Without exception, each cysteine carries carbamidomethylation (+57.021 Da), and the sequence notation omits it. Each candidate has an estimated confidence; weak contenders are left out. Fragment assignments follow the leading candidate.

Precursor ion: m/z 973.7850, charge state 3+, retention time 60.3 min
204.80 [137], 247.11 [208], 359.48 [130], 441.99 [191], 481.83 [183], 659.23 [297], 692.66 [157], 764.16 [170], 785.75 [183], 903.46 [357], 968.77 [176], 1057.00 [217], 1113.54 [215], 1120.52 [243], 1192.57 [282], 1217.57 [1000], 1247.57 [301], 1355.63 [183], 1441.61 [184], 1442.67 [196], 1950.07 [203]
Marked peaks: 903.46 is y8; 1057.00 is y20(2+); 1113.54 is y21(2+); 1120.52 is y10; 1192.57 is y23(2+); 1217.57 is y11
Call: QYEDGTISSNAVNVSHPGCPPQSGYVR
Confidence in the match: low

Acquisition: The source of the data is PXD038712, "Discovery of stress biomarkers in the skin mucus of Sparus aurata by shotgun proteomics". Source species: Sparus aurata. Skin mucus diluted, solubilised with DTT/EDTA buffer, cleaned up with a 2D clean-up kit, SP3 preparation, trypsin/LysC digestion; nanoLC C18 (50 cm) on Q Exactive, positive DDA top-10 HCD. Sample details: material: skin mucus; treatment: hypoxia. The peptides come from proteins digested with trypsin. The data come from Q Exactive.